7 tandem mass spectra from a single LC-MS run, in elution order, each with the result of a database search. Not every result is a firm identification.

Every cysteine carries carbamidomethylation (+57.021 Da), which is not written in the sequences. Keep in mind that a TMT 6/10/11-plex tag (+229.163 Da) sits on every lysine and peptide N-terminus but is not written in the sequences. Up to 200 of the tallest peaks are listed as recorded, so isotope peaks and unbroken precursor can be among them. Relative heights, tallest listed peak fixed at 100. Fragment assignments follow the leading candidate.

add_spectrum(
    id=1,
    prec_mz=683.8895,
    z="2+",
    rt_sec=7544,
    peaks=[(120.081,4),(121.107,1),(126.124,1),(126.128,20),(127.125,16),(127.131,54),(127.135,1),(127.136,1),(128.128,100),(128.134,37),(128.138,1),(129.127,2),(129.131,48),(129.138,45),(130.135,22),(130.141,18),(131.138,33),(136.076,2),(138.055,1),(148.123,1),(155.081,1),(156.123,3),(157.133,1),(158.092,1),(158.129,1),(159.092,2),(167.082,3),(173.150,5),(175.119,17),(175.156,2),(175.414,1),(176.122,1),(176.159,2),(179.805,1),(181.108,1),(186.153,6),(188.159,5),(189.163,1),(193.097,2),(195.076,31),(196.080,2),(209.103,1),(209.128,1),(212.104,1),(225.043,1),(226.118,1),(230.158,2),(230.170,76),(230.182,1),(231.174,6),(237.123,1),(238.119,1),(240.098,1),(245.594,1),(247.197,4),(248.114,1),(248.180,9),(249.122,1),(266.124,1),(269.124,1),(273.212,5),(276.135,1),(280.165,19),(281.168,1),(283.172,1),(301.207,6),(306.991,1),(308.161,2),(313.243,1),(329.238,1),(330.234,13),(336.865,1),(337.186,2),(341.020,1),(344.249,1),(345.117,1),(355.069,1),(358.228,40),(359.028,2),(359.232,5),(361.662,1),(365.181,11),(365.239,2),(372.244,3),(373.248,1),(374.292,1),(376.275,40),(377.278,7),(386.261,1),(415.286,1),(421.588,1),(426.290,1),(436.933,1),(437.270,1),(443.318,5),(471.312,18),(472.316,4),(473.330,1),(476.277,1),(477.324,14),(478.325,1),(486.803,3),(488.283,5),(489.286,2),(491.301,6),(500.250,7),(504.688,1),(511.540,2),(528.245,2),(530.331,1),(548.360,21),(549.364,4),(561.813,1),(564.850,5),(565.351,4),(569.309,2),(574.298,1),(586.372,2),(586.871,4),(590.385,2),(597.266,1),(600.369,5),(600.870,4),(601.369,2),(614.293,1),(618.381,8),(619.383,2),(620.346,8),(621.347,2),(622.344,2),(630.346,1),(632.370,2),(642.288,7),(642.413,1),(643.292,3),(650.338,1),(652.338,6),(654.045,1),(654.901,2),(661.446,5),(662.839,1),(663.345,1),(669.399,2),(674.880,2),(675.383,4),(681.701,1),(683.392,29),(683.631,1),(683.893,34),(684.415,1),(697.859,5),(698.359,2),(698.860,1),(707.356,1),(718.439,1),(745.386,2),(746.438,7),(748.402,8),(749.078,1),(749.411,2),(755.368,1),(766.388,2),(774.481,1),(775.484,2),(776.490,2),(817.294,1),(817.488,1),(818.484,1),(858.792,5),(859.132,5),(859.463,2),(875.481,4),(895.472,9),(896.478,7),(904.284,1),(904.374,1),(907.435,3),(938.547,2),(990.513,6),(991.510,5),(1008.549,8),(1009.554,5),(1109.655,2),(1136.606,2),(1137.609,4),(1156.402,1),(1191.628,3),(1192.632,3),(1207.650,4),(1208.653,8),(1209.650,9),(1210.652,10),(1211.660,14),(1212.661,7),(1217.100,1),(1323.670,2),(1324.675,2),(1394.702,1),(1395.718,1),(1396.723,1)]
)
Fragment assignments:
reporter ion	128.128
intact tag	230.170
reporter ion	127.131
reporter ion	129.131
reporter ion	129.138
y1	376.275
b1	358.228
reporter ion	128.134
precursor^2+ isotope	683.893
reporter ion	131.138
precursor^2+	683.392
reporter ion	130.135
reporter ion	126.128
b2	471.312
reporter ion	130.141
reporter ion	127.125
a1	330.234
y5	895.472
y4	748.402
y3	620.346
y6	1008.549
b3	618.381
b4	746.438
y1 isotope	377.278
y5 isotope	896.478
y2	491.301
b6	990.513
intact tag isotope	231.174
b1 isotope	359.232
y6 isotope	1009.554
b6 isotope	991.510
a2	443.318
b3-H2O	600.369
b5	875.481
Imm-F	120.081
precursor-NH3^2+ isotope	675.383
b2 isotope	472.316
b3 isotope	619.383
y4 isotope	749.411
a3	590.385
b3-H2O isotope	601.369
y3 isotope	621.347
precursor-NH3^2+	674.880
reporter ion	129.127
a4	718.439
reporter ion	127.136
reporter ion	126.124
reporter ion	128.138
reporter ion	127.135
Matches:
#1 QIFQEDK picked at isotope +1 [90%]
Modified residues: only the fixed ones
Calculated mass: 1364.7706 Da
Observed mass: 1365.764 Da (M+1 peak)

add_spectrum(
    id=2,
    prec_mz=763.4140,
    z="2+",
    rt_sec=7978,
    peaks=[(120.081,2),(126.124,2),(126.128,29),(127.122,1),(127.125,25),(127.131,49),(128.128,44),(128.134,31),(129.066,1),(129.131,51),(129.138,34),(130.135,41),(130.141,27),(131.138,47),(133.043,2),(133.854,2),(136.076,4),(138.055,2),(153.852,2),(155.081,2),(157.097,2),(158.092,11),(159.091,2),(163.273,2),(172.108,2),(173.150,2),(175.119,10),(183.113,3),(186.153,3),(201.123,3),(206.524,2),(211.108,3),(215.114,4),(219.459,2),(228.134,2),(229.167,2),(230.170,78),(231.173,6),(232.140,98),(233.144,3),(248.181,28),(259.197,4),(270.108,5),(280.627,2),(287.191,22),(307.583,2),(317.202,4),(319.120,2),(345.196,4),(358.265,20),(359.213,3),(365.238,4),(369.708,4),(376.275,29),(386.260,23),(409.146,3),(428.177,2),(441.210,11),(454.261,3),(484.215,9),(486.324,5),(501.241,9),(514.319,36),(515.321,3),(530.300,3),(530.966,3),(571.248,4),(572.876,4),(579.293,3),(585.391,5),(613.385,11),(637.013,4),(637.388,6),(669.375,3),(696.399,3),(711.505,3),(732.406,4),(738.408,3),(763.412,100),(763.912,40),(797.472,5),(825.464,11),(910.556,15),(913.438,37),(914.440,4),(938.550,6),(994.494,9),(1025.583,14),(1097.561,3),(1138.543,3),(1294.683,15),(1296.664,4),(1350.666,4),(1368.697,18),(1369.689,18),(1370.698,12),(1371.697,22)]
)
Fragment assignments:
precursor^2+	763.412
y2	232.140
intact tag	230.170
reporter ion	129.131
reporter ion	127.131
reporter ion	131.138
reporter ion	128.128
reporter ion	130.135
precursor^2+ isotope	763.912
y9	913.438
b3	514.319
reporter ion	129.138
reporter ion	128.134
reporter ion	126.128
reporter ion	130.141
reporter ion	127.125
b2	386.260
b1	287.191
a2	358.265
b11	1294.683
a7	910.556
b8	1025.583
y1-NH3	158.092
b4	613.385
b6	825.464
y1	175.119
y5	501.241
y10-H2O	994.494
y5-NH3	484.215
b7	938.550
intact tag isotope	231.173
a3	486.324
a4	585.391
a6	797.472
internal PGD	270.108
y9 isotope	914.440
a1	259.197
y2-NH3	215.114
y6-NH3	571.248
y2 isotope	233.144
b3 isotope	515.321
internal VE(-h2o)-CO	183.113
internal IS	201.123
internal VE(-h2o)	211.108
internal PG	155.081
internal VQ	228.134
reporter ion	126.124
reporter ion	127.122
Matches:
#1 GVQVE(-h2o)TISPGDGR [75%]
#2 GVQVET(-h2o)ISPGDGR [10%]
#3 none of these [15%]
Observed mass: 1524.813 Da

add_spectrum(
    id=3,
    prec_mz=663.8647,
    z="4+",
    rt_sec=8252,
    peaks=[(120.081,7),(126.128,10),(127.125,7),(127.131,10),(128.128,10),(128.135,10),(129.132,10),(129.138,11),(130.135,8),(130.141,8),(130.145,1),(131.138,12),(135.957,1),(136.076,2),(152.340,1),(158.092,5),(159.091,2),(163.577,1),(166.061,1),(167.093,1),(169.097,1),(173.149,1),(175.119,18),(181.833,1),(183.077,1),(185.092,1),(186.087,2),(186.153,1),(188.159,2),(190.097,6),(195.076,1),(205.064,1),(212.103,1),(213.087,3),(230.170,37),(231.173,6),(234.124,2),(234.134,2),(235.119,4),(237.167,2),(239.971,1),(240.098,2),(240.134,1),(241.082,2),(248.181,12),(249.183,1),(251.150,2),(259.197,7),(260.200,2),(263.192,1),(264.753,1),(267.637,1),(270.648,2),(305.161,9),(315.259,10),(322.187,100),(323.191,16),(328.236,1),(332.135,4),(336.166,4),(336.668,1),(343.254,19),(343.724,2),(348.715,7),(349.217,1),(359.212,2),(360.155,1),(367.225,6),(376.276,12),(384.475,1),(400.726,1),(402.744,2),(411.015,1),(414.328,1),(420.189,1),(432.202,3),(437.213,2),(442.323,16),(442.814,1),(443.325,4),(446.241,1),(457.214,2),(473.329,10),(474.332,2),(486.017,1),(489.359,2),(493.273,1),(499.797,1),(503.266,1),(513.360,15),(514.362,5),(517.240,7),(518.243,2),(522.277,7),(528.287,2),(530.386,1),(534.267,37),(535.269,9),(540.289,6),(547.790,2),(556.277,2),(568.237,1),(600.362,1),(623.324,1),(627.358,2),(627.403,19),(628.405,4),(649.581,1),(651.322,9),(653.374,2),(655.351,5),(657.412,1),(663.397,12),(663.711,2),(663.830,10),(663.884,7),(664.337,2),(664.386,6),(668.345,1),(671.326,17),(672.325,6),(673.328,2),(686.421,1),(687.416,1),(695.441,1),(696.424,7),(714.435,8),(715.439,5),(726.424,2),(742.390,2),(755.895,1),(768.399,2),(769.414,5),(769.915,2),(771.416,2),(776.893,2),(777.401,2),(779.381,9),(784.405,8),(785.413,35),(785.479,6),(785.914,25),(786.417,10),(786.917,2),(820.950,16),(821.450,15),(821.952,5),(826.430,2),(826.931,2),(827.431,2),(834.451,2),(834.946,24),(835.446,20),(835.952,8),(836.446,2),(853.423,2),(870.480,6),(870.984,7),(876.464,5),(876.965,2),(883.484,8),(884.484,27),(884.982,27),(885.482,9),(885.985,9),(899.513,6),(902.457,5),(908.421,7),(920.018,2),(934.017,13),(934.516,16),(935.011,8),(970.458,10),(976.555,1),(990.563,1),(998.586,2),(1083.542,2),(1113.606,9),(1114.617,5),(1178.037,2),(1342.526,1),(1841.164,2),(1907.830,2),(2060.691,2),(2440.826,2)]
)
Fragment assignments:
y2	322.187
intact tag	230.170
y4	534.267
b13^2+	785.413
b15^2+ isotope	884.982
b15^2+	884.484
b13^2+ isotope	785.914
b14^2+	834.946
b14^2+ isotope	835.446
b4	627.403
b1	343.254
y1	175.119
y5	671.326
y2 isotope	323.191
b2	442.323
b16^2+ isotope	934.516
b3	513.360
b16^2+	934.017
reporter ion	131.138
reporter ion	129.138
reporter ion	127.131
reporter ion	126.128
reporter ion	128.128
b13^2+ 2nd isotope	786.417
reporter ion	128.135
reporter ion	129.132
a1	315.259
y4 isotope	535.269
b15^2+ 2nd isotope	885.482
y2-NH3	305.161
b9	1113.606
b15^2+ 3rd isotope	885.985
b14^2+ 2nd isotope	835.952
y7	883.484
b16^2+ 2nd isotope	935.011
b5	714.435
reporter ion	130.135
reporter ion	130.141
y6	784.405
Imm-F	120.081
reporter ion	127.125
y4-NH3	517.240
b5-H2O	696.424
b6	785.479
y5 isotope	672.325
b7	899.513
intact tag isotope	231.173
y1-NH3	158.092
b11-NH3^2+	655.351
b9 isotope	1114.617
y13^2+	769.414
b5 isotope	715.439
y15^2+	876.464
b3 isotope	514.362
b2 isotope	443.325
b4 isotope	628.405
y5^2+	336.166
internal HP	235.119
internal PD	213.087
b13-NH3^2+	776.893
b14-NH3^2+ 2nd isotope	827.431
y3	437.213
b13^2+ 3rd isotope	786.917
y5 2nd isotope	673.328
internal IH	251.150
y15^2+ isotope	876.965
y4-NH3 isotope	518.243
internal GREN	457.214
b14-NH3^2+ isotope	826.931
b14-NH3^2+	826.430
b8	998.586
y13^2+ isotope	769.915
internal AN	186.087
b13-NH3^2+ isotope	777.401
b17^2+	990.563
y3-NH3	420.189
y4^2+	267.637
y5^2+ isotope	336.668
internal PDF	360.155
a2	414.328
internal PD-CO	185.092
reporter ion	130.145
Matches:
#1 IVANSANVN(deam)GRENVVVIHPDFR picked at isotope +2 [90%]
Modified residues: deamidation on N9
Calculated mass: 2649.4190 Da
Observed mass: 2651.430 Da (M+2 peak)

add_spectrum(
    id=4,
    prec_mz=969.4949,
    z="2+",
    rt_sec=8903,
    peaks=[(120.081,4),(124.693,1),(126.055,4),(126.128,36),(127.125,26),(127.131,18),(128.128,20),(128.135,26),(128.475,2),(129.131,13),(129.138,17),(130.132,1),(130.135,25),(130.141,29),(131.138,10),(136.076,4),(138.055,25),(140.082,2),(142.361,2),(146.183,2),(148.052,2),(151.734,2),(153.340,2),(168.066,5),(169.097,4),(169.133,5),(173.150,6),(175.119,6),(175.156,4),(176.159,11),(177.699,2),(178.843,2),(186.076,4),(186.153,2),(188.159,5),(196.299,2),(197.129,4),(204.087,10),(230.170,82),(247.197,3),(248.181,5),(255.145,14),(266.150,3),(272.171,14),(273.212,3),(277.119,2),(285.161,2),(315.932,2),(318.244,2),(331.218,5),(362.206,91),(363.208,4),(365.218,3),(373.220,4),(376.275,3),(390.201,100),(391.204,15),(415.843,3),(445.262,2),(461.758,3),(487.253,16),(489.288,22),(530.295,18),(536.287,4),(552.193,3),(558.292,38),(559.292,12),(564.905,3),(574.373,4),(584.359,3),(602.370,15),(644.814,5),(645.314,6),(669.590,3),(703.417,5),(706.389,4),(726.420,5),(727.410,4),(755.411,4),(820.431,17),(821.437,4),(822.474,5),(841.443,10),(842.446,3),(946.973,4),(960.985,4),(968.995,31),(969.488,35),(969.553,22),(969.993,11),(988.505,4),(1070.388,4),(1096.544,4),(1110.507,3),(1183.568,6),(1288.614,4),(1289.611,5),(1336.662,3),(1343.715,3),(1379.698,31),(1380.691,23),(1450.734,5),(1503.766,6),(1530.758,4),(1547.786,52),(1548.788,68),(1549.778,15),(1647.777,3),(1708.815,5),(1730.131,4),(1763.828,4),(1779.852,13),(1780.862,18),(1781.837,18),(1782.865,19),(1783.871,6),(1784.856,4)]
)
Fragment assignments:
b1	390.201
a1	362.206
intact tag	230.170
y14 isotope	1548.788
y14	1547.786
b3	558.292
reporter ion	126.128
precursor^2+ isotope	969.488
precursor^2+	968.995
y12	1379.698
reporter ion	130.141
reporter ion	128.135
reporter ion	127.125
reporter ion	130.135
y12 isotope	1380.691
reporter ion	128.128
reporter ion	127.131
a3	530.295
y7	820.431
reporter ion	129.138
b2	487.253
y14 2nd isotope	1549.778
b1 isotope	391.204
y2	272.171
y2-NH3	255.145
reporter ion	129.131
b3 isotope	559.292
precursor^2+ 2nd isotope	969.993
reporter ion	131.138
b6	841.443
y1	175.119
y10	1183.568
b10 isotope	1289.611
y13	1450.734
internal PV-CO	169.133
b10	1288.614
y6	706.389
internal PA	169.097
internal PV	197.129
Imm-F	120.081
y14-NH3	1530.758
b7	988.505
y7 isotope	821.437
a1 isotope	363.208
y4	536.287
y3	373.220
y9	1096.544
Imm-Y	136.076
b6 isotope	842.446
internal PAP	266.150
internal PAPV	365.218
internal FE	277.119
reporter ion	130.132
Matches:
#1 CPAPVSFENGIYTPR picked at isotope +1 [99%]
Modified residues: only the fixed ones
Calculated mass: 1935.9716 Da
Observed mass: 1936.975 Da (M+1 peak)

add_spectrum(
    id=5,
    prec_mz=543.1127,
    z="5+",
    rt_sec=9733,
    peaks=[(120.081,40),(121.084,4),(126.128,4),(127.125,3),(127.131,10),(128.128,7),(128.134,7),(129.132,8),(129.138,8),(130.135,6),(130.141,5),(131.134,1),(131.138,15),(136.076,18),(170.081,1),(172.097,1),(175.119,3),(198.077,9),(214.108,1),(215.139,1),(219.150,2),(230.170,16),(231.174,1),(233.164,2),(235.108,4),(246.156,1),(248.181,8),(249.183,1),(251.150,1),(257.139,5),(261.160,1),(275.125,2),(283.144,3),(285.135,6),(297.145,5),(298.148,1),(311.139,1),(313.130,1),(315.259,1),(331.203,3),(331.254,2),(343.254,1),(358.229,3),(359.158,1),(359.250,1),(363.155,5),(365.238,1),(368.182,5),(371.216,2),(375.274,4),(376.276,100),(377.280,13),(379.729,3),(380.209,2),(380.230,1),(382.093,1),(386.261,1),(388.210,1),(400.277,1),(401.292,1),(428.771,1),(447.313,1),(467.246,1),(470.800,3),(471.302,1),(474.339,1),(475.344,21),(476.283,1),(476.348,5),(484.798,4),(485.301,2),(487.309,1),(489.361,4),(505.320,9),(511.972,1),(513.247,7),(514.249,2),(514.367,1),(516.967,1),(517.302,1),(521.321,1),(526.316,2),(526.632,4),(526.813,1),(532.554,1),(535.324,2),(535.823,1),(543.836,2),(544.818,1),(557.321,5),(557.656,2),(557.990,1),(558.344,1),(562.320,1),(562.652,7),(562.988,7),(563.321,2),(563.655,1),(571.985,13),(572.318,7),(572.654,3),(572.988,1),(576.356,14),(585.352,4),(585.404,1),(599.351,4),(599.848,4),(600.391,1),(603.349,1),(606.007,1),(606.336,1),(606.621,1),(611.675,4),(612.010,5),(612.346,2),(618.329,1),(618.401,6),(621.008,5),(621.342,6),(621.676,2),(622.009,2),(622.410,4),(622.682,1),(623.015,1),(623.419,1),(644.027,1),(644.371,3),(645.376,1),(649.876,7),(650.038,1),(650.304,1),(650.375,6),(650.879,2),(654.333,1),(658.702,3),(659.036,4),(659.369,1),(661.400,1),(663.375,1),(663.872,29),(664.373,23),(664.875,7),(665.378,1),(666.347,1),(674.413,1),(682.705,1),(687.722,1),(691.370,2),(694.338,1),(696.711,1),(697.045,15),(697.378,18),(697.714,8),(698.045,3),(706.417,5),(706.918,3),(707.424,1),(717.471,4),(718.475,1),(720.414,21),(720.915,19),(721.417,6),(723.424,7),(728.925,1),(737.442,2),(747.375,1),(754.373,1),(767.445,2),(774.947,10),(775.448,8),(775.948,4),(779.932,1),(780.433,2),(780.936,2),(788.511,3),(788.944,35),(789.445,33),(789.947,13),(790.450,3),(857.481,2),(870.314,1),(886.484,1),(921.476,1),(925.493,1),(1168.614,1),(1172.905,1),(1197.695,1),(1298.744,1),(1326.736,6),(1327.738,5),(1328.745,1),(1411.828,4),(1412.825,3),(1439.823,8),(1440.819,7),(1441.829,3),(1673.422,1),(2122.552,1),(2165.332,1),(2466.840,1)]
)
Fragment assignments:
y1	376.276
Imm-F	120.081
b11^2+	788.944
b11^2+ isotope	789.445
b9^2+	663.872
b9^2+ isotope	664.373
y2	475.344
b10^2+	720.414
b10^2+ isotope	720.915
b15^3+ isotope	697.378
intact tag	230.170
b15^3+	697.045
reporter ion	131.138
b11^2+ 2nd isotope	789.947
b12^3+	571.985
y1 isotope	377.280
reporter ion	127.131
b15^3+ 2nd isotope	697.714
reporter ion	129.138
reporter ion	129.132
b10	1439.823
b12^3+ isotope	572.318
b9^2+ 2nd isotope	664.875
reporter ion	128.128
reporter ion	128.134
internal HFLD	513.247
b10 isotope	1440.819
b9	1326.736
reporter ion	130.135
internal HF	285.135
b13^3+ isotope	621.342
b10^2+ 2nd isotope	721.417
b13^3+	621.008
b9 isotope	1327.738
internal HF-CO	257.139
reporter ion	130.141
y2 isotope	476.348
b8^2+	599.351
y3	622.410
reporter ion	126.128
Imm-F isotope	121.084
b8^2+ isotope	599.848
b6^2+	484.798
b14^3+ isotope	659.036
a10	1411.828
b14^3+	658.702
b15^3+ 3rd isotope	698.045
b12^3+ 2nd isotope	572.654
b10 2nd isotope	1441.829
b4^2+	379.729
b11^2+ 3rd isotope	790.450
b1	358.229
b3-NH3	644.371
b3^2+	331.203
a10 isotope	1412.825
reporter ion	127.125
y4	737.442
internal FL-CO	233.164
b7-H2O^2+	526.316
b7^2+	535.324
b4-NH3^2+	371.216
b6^2+ isotope	485.301
internal HH	275.125
b13^3+ 3rd isotope	622.009
b13^3+ 2nd isotope	621.676
b11-NH3^2+	780.433
b11-NH3^2+ isotope	780.936
internal HFLD isotope	514.249
b12^2+	857.481
y1-NH3	359.250
b8	1197.695
y3 isotope	623.419
a9	1298.744
b14^3+ 2nd isotope	659.369
internal IHH	388.210
b3	661.400
b9 2nd isotope	1328.745
b9^2+ 3rd isotope	665.378
intact tag isotope	231.174
b7^2+ isotope	535.823
b12^3+ 3rd isotope	572.988
b3-NH3 isotope	645.376
b4^2+ isotope	380.230
b11-H2O^2+	779.932
internal TQE	359.158
reporter ion	131.134
internal FL	261.160
b7-H2O^2+ isotope	526.813
internal IT	215.139
internal IH	251.150
internal PPITQE	666.347
b6-NH3^2+	476.283
Matches:
#1 QFRPPITQEIHHFLDFVK picked at isotope +1 [99%]
Modified residues: only the fixed ones
Calculated mass: 2709.5161 Da
Observed mass: 2710.527 Da (M+1 peak)

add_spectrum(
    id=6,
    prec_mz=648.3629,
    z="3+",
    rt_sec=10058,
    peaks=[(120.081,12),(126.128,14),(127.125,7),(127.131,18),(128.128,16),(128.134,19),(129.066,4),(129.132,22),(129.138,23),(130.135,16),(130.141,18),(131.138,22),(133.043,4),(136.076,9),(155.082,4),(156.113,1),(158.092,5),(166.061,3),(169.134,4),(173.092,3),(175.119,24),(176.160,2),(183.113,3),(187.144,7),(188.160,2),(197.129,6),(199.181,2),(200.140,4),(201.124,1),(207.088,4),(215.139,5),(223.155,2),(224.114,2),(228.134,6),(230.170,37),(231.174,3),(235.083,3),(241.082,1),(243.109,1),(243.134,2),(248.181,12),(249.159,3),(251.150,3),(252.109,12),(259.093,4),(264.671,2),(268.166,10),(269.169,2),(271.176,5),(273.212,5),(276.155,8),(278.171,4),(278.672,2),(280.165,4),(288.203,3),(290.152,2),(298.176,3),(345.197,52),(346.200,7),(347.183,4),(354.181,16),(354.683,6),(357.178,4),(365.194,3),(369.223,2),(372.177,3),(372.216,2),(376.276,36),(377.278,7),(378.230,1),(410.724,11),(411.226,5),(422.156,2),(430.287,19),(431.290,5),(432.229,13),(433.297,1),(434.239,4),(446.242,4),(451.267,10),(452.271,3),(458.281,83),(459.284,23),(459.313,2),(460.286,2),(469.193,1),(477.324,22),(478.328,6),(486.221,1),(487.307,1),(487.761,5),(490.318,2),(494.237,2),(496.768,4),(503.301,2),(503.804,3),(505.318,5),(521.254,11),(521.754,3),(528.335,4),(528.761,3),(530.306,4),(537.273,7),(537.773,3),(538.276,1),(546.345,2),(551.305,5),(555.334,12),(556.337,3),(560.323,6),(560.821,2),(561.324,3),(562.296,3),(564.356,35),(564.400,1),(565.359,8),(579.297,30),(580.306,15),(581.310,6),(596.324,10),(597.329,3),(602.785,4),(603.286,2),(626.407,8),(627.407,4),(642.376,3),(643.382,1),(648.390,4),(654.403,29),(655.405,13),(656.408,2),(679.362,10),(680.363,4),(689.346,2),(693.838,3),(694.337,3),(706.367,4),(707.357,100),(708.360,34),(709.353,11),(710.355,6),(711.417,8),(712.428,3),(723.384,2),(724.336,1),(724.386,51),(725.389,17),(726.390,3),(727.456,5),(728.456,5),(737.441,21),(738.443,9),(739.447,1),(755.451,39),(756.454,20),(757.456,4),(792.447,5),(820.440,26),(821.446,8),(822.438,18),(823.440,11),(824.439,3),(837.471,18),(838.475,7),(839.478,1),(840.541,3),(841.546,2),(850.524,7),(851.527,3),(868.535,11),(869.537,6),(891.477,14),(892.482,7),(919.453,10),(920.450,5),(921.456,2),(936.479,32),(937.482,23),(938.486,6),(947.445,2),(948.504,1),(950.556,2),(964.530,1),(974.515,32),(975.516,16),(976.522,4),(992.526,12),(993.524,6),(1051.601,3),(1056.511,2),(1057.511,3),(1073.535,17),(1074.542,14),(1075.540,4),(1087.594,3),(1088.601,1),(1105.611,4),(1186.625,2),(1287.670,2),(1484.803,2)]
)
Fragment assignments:
b4	707.357
b1	345.197
y4	724.386
intact tag	230.170
y1	376.276
y3	564.356
b4 isotope	708.360
b7-H2O	974.515
b3	579.297
b5	820.440
reporter ion	129.138
y2	477.324
reporter ion	131.138
reporter ion	129.132
reporter ion	128.134
reporter ion	130.141
y5	837.471
reporter ion	127.131
y4 isotope	725.389
reporter ion	130.135
y4-NH3^2+	354.181
b7-H2O isotope	975.516
reporter ion	128.128
b3 isotope	580.306
reporter ion	126.128
b6	891.477
b2	432.229
b7	992.526
Imm-F	120.081
y5-NH3^2+	410.724
a4	679.362
y3 isotope	565.359
b5 isotope	821.446
reporter ion	127.125
b1 isotope	346.200
internal TL-CO	187.144
y5 isotope	838.475
b6 isotope	892.482
y1 isotope	377.278
y4-NH3^2+ isotope	354.683
b7 isotope	993.524
b3 2nd isotope	581.310
y2 isotope	478.328
internal TL-H2O	197.129
y5-NH3^2+ isotope	411.226
a3	551.305
internal TL	215.139
a5	792.447
Imm-C(cam)	133.043
internal AT-H2O	155.082
a4 isotope	680.363
b7-H2O 2nd isotope	976.522
b8	1105.611
y4 2nd isotope	726.390
b8-H2O	1087.594
internal AT	173.092
y7	1051.601
intact tag isotope	231.174
y6	950.556
y2-H2O	459.313
y3-H2O	546.345
b4-H2O	689.346
b8-H2O isotope	1088.601
a7	964.530
y5 2nd isotope	839.478
Matches:
#1 DSFQIATLICSTK picked at isotope +1 [99%]
Modified residues: only the fixed ones
Calculated mass: 1941.0647 Da
Observed mass: 1942.067 Da (M+1 peak)

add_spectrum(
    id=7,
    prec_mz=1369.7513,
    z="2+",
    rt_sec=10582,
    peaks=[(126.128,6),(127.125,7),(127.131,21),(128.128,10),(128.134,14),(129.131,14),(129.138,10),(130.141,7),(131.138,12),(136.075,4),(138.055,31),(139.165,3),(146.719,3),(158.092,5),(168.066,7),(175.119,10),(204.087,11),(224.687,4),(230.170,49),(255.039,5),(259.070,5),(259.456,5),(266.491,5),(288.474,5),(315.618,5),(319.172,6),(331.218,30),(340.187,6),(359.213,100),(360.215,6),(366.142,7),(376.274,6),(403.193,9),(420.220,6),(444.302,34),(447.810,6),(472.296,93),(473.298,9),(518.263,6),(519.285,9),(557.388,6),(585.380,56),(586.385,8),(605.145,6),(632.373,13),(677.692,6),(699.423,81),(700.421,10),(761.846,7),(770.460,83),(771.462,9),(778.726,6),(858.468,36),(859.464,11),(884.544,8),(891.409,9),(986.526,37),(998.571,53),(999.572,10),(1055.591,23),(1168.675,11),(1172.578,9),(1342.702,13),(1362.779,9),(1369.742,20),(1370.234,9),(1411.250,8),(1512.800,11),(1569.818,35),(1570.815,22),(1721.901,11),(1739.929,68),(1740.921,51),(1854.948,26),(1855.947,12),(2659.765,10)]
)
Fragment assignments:
b1	359.213
b2	472.296
b5	770.460
b4	699.423
y19	1739.929
b3	585.380
b7	998.571
y19 isotope	1740.921
intact tag	230.170
y10	986.526
y8	858.468
y17	1569.818
a2	444.302
a1	331.218
y20	1854.948
b8	1055.591
y17 isotope	1570.815
reporter ion	127.131
reporter ion	129.131
reporter ion	128.134
y14	1342.702
y6	632.373
reporter ion	131.138
y20 isotope	1855.947
b9	1168.675
y8 isotope	859.464
y19-H2O	1721.901
y16	1512.800
b4 isotope	700.421
y1	175.119
b7 isotope	999.572
reporter ion	129.138
reporter ion	128.128
b2 isotope	473.298
y5	519.285
b5 isotope	771.462
y4-NH3	403.193
b3 isotope	586.385
reporter ion	130.141
reporter ion	127.125
y3	319.172
b1 isotope	360.215
reporter ion	126.128
a3	557.388
y4	420.220
internal PEI	340.187
y1-NH3	158.092
Matches:
#1 EIINAIDGIGGLGIGEGAPEIVTGSR picked at isotope +1 [99%]
Modified residues: only the fixed ones
Calculated mass: 2736.4861 Da
Observed mass: 2737.488 Da (M+1 peak)

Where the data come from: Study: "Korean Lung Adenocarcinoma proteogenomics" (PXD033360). This one is from Homo sapiens. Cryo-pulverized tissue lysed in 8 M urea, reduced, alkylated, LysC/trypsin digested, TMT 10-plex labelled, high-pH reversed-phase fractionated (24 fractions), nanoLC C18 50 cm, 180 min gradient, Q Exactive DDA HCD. Recorded for this sample: material: lung tissue; clinical group: never-smoker lung adenocarcinoma without EGFR or ALK alteration; extract: tryptic peptides, high-pH reversed-phase fraction, global proteome; fraction: 18. The peptides come from proteins digested with trypsin. Note that the data were acquired on Q Exactive with HCD fragmentation.